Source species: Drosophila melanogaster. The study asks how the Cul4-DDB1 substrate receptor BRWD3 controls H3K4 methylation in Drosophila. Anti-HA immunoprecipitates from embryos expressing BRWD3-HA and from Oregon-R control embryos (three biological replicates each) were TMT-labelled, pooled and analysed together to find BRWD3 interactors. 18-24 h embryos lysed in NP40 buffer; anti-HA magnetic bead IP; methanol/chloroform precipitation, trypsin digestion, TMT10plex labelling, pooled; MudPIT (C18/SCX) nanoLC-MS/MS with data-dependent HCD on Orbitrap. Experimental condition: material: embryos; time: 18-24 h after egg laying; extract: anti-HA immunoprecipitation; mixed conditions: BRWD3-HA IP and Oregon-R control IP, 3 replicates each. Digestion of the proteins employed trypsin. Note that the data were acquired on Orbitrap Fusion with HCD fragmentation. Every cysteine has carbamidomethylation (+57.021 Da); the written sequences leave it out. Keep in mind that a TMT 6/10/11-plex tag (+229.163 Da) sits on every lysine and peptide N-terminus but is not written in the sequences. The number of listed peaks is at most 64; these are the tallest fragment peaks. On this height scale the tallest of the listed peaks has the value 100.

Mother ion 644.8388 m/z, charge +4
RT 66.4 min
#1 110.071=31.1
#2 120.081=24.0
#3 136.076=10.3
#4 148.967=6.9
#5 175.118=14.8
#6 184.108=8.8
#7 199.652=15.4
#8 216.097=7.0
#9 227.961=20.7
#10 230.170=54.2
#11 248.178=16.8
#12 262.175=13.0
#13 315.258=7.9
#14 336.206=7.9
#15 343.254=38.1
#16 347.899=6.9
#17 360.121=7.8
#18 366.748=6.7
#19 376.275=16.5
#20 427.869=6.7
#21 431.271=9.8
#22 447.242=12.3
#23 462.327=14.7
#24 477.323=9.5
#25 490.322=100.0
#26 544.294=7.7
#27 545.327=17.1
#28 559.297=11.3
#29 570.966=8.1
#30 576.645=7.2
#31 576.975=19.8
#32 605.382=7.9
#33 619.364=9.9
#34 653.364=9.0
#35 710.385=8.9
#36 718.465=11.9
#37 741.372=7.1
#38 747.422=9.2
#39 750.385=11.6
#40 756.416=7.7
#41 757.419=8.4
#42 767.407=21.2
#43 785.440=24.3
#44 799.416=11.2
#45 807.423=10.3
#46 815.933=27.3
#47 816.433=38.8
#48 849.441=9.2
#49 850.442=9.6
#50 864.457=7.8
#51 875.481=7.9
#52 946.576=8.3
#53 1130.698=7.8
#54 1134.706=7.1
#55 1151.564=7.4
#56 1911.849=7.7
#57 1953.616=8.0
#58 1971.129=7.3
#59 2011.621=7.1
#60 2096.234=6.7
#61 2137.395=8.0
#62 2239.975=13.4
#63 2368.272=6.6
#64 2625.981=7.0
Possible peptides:
* LFPM[+15.9949]DPPNNTDVEESIKR - 0.99
Error: -3.8 ppm
Intensity explained: 53%
Backbone bonds with an ion: 11 of 17
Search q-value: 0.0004
Order not shown by the fragments: P3-D5, T10-D11, V12-E13, S15-K17
Annotated peaks:
b2+	490.32
tag ion	230.17
y12++ M+1	816.43
b1+	343.25
y12++	815.93
b5-CH4SO+	785.44
immonium F	120.08
y11++	767.41
y7++	545.33
y1+	175.12
a2+	462.33
y12-NH3++	807.42
y5++	431.27
b5+ M+1	850.44
b5+	849.44
y9++	653.36
y10++	710.39
a1+	315.26
int PM[+15.9949]D	360.12
y13++	864.46
y12+++	544.29
y13+++	576.65
y4++	366.75